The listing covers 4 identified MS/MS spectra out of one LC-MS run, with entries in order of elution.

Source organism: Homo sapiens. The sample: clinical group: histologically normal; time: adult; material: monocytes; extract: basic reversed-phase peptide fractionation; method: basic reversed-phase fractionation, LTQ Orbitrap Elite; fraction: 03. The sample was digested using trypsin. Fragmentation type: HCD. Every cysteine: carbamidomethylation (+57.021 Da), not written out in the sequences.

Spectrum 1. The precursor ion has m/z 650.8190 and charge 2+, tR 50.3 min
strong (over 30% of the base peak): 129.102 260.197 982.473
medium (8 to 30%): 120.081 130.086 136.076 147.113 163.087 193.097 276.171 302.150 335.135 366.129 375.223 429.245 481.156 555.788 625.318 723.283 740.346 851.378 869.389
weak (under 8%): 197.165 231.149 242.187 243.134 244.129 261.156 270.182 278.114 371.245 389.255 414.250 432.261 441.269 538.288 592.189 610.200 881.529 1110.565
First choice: [Carbamyl]-FKLEDSYDLK
Conf.: 90%
Error: -8.6 ppm | Explained intensity: 74% | Bonds covered: 9 of 9 | Precursor neutral mass: 1299.623 Da | Order not shown by the fragments: none
Matched peaks:
ion	m/z
imm F	120.081
y(1)-H2O	129.102
y(1)-NH3	130.086
imm Y	136.076
y(1)	147.113
a(1)	163.087
y(2)-H2O	242.187
int(LE)	243.134
y(2)	260.197
b(2)-NH3	302.150
int(DSY)	366.129
y(3)	375.223
b(3)-H2O	414.250
b(3)	432.261
int(DSYD)	481.156
y(4)	538.288
y(9)^2+	555.788
y(5)	625.318
y(6)	740.346
y(7)-H2O	851.378
y(7)	869.389
y(8)	982.473
y(9)	1110.565

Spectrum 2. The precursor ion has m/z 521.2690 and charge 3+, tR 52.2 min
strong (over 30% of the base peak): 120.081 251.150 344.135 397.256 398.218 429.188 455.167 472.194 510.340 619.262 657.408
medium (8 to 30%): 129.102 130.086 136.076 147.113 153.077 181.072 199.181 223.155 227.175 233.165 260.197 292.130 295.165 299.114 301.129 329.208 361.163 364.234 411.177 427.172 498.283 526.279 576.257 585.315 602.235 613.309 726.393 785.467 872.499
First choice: [Carbamyl]-HYQFASGAFLHIK
Conf.: 99%
Error: +0.9 ppm | Explained intensity: 77% | Bonds covered: 11 of 12 | Precursor neutral mass: 1560.785 Da | Order not shown by the fragments: G7-A8
Matched peaks:
ion	m/z
imm F	120.081
y(1)-H2O	129.102
y(1)-NH3	130.086
imm Y	136.076
y(1)	147.113
a(1)	153.077
b(1)	181.072
int(LH-CO)	223.155
int(LH)	251.150
y(2)	260.197
int(YQ)	292.130
b(4)-H2O^2+	301.129
y(5)^2+	329.208
b(2)	344.135
int(LHI)	364.234
y(3)	397.256
int(FLH)	398.218
b(3)-NH3	455.167
b(3)	472.194
y(4)	510.340
b(4)-NH3	602.235
b(4)	619.262
y(5)	657.408
y(7)	785.467
y(8)	872.499

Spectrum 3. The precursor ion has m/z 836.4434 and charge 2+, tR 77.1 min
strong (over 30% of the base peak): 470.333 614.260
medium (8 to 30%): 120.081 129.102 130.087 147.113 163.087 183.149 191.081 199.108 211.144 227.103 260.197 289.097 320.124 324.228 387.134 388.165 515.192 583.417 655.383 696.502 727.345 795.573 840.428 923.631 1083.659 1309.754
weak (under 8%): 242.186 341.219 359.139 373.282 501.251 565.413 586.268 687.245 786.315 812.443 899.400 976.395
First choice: [Carbamyl]-FGDPECQVILPLLK
Conf.: 99%
Error: +1.2 ppm | Explained intensity: 88% | Bonds covered: 11 of 13 | Precursor neutral mass: 1670.872 Da | Order not shown by the fragments: G2-D3, P4-E5
Matched peaks:
ion	m/z
imm F	120.081
y(1)-H2O	129.102
y(1)-NH3	130.087
y(1)	147.113
a(1)	163.087
int(LP-CO)	183.149
b(1)	191.081
int(PE-CO)	199.108
int(LP)	211.144
int(PE)	227.103
y(2)-H2O	242.186
y(2)	260.197
int(CQ)	289.097
int(ILP)	324.228
int(QVI)	341.219
y(3)	373.282
int(PEC)	387.134
int(CQV)	388.165
y(4)	470.333
int(CQVI)	501.251
int(PECQ)	515.192
y(5)	583.417
int(PECQV)	614.260
y(11)^2+	655.383
y(6)	696.502
int(PECQVI)	727.345
y(7)	795.573
y(8)	923.631
y(9)	1083.659
y(11)	1309.754

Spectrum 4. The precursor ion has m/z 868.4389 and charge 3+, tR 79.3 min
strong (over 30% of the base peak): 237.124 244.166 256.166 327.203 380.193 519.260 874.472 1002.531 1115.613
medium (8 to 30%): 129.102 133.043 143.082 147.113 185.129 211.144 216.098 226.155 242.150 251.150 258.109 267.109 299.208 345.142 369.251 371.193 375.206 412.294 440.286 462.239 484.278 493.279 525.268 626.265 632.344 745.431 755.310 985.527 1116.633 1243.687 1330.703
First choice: AALALSESEQCLSQIQELIGSMPK
Conf.: 99%
Error: -1.3 ppm | Explained intensity: 77% | Bonds covered: 15 of 23 | Precursor neutral mass: 2602.295 Da | Order not shown by the fragments: S6-L12, S13-Q14
Matched peaks:
ion	m/z
y(1)-H2O	129.102
imm C(cam)	133.043
b(2)	143.082
y(1)	147.113
int(AL)	185.129
int(SQ)	216.098
y(2)-H2O	226.155
int(QI)	242.150
y(2)	244.166
b(3)	256.166
int(EQ)	258.109
a(4)	299.208
b(4)	327.203
int(SEQ)	345.142
int(ALAL)	369.251
int(IQE)	371.193
y(3)	375.206
a(5)	412.294
b(5)	440.286
y(4)	462.239
int(IQEL)	484.278
y(5)	519.260
y(6)	632.344
y(7)	745.431
y(8)	874.472
y(9)	1002.531
y(10)	1115.613
y(12)	1330.703